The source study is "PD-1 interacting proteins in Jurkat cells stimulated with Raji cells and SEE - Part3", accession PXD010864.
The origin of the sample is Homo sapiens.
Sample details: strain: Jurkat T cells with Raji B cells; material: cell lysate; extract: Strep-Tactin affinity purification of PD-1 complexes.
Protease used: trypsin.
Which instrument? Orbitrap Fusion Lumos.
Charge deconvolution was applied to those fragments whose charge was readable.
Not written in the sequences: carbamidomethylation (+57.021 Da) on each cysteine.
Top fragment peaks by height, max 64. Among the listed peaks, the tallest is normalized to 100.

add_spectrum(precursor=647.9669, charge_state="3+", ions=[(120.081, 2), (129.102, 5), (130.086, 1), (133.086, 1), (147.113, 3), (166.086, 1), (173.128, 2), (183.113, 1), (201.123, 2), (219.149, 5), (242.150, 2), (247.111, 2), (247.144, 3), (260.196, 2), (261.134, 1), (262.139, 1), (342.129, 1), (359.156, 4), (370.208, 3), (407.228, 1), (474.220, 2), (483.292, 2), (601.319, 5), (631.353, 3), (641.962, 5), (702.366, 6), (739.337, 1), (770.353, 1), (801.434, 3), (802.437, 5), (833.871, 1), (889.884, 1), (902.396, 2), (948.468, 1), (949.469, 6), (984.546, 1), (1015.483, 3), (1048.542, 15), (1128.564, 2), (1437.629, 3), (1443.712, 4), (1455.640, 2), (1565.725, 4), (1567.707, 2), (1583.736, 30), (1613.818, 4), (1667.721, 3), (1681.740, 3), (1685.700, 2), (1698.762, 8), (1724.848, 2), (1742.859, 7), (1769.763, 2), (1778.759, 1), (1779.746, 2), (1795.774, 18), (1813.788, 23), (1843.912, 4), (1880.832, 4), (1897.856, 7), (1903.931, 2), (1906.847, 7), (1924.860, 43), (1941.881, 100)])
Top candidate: KDDPVTNLNNAFEVAEK, carrying a calcium ion in place of two protons (+37.947 Da) at an undetermined site [0.40]; alternatively something unlisted [0.60]
Identified fragments: 120.081 (imm. F) | 129.102 (y1-H2O) | 130.086 (y1-NH3) | 147.113 (y1) | 342.129 (b3-NH3) | 359.156 (b3) | 641.962 (precursor-H2O^3+) | 833.871 (b15^2+) | 889.884 (b16-NH3^2+) | 1565.725 (y14-H2O) | 1583.736 (y14) | 1681.740 (y15-NH3) | 1698.762 (y15) | 1778.759 (b16-NH3) | 1795.774 (b16) | 1813.788 (y16) | 1941.881 (precursor)